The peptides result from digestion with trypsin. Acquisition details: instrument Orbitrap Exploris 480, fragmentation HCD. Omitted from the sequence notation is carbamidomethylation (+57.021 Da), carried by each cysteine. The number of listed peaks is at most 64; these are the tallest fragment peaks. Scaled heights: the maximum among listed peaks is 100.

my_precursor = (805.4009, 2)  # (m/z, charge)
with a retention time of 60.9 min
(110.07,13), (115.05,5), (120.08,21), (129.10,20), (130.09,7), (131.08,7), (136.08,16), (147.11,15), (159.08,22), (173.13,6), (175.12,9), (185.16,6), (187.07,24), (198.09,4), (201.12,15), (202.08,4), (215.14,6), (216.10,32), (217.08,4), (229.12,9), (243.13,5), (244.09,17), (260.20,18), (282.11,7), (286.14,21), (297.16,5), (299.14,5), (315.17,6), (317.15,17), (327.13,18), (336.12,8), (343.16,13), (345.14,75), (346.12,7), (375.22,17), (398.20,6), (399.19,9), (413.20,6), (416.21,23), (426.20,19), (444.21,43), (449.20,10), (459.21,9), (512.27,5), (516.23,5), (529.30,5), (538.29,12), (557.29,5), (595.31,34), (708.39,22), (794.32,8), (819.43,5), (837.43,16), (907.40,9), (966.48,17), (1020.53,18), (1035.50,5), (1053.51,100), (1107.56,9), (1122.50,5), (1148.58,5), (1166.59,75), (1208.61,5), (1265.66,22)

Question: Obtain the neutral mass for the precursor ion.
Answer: The expression (m/z − 1.00728) × 2 evaluates to 1608.787 Da.

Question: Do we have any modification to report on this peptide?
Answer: No, nothing to report.

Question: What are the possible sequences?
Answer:
1. TGGEVISEELGYDLK 99%

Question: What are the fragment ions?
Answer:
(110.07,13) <?>, (115.05,5) <int GG>, (120.08,21) <?>, (129.10,20) <y1-H2O>, (130.09,7) <y1-NH3>, (131.08,7) <a2>, (136.08,16) <Imm-Y>, (147.11,15) <y1>, (159.08,22) <b2>, (173.13,6) <int IS-CO>, (175.12,9) <?>, (185.16,6) <?>, (187.07,24) <int GE>, (198.09,4) <b3-H2O>, (201.12,15) <int IS>, (202.08,4) <?>, (215.14,6) <int EL-CO>, (216.10,32) <b3>, (217.08,4) <int SE>, (229.12,9) <int EV>, (243.13,5) <int EL>, (244.09,17) <int GGE>, (260.20,18) <y2>, (282.11,7) <?>, (286.14,21) <int GEV>, (297.16,5) <?>, (299.14,5) <?>, (315.17,6) <?>, (317.15,17) <a4>, (327.13,18) <b4-H2O>, (336.12,8) <int GYD>, (343.16,13) <int GGEV>, (345.14,75) <b4>, (346.12,7) <int SEE>, (375.22,17) <y3>, (398.20,6) <?>, (399.19,9) <?>, (413.20,6) <?>, (416.21,23) <a5>, (426.20,19) <b5-H2O>, (444.21,43) <b5>, (449.20,10) <int LGYD>, (459.21,9) <int ISEE>, (512.27,5) <?>, (516.23,5) <?>, (529.30,5) <a6>, (538.29,12) <y4>, (557.29,5) <b6>, (595.31,34) <y5>, (708.39,22) <y6>, (794.32,8) <?>, (819.43,5) <y7-H2O>, (837.43,16) <y7>, (907.40,9) <?>, (966.48,17) <y8>, (1020.53,18) <?>, (1035.50,5) <y9-H2O>, (1053.51,100) <y9>, (1107.56,9) <?>, (1122.50,5) <?>, (1148.58,5) <y10-H2O>, (1166.59,75) <y10>, (1208.61,5) <?>, (1265.66,22) <y11>

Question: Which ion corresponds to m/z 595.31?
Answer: The m/z 595.31 peak is y5, meaning the last 5 residues (GYDLK), charge 1+.